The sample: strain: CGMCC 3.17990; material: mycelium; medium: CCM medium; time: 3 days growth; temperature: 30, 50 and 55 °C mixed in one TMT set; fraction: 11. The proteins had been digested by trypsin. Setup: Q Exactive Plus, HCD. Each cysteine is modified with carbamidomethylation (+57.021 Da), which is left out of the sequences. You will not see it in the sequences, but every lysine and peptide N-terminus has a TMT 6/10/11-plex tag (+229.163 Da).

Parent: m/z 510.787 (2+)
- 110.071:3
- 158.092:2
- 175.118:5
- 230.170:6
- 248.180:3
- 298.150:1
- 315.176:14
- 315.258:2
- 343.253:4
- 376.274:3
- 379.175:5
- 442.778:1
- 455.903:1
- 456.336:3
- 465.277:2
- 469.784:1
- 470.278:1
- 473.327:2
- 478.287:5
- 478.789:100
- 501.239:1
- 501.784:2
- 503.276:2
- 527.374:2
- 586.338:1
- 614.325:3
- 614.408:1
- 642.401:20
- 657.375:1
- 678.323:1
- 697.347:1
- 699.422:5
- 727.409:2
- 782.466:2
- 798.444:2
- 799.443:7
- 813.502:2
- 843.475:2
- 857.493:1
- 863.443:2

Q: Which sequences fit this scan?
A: LLADGM(+15.99)R
ID confidence: confident

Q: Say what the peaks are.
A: precursor-CH4SO++ 478.789; b4 642.401; y3-CH4SO 315.176; whole tag 230.170; b5 699.422; y3 379.175; y1 175.118; b1 343.253; y6-CH4SO 614.325; b2 456.336; b3 527.374; y1-NH3 158.092; a1 315.258; precursor-H2O++ 501.784; a4 614.408; y6 678.323; y5-CH4SO 501.239

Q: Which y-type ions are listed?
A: y1, y3 and y6.

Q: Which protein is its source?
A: fumarate hydratase (CTHT_0012530, G0S168, Chaetomium thermophilum), residues 452 to 458.

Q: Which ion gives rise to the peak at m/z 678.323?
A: m/z 678.323 is y6: the last 6 residues (LADGMR), charge 1+.